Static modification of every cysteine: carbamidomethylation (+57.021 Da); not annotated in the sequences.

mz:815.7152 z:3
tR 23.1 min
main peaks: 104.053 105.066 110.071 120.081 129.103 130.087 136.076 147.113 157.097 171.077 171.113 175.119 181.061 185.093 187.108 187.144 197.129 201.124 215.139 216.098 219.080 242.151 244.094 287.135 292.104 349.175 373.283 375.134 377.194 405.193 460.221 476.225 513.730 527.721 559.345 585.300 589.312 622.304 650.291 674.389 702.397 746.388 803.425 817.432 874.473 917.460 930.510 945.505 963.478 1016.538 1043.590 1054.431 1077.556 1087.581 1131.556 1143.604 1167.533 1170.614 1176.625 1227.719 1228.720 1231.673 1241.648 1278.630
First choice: SPVNDHPFCLFDVNEDGELLK
Reliability: almost certain
Calculated mass: 2444.1318 Da
Explained intensity: 36%
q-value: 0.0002
Source protein: Serine/threonine kinase YeaG (VC_1872, Q9KQX5)
Position in protein: 142-162
Taxon: Vibrio cholerae
Measured neutral mass: 2444.124 Da
Residues whose order the peaks leave open: S1-P2, V3-H6, P7-C9, E15-D16, G17-E18
What each peak is:
Imm-F: 120.081
y1-H2O: 129.103
y1: 147.113
y8: 917.460
y9: 1016.538
a2: 157.097
y10: 1131.556
y5: 559.345
b2: 185.093
b6: 650.291
Imm-H: 110.071
y1-NH3: 130.087
y7: 803.425
b9: 1054.431
y11: 1278.630
b9^2: 527.721
y3^2: 187.144
y3: 373.283
b10: 1167.533

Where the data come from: The analysed material came from Vibrio cholerae O1 biovar El Tor str. N16961. Conditions of this sample: strain: N16961; material: membrane fraction; fraction: gel band 10. Proteolysis: trypsin. The experiment used Orbitrap Fusion Lumos as its mass spectrometer.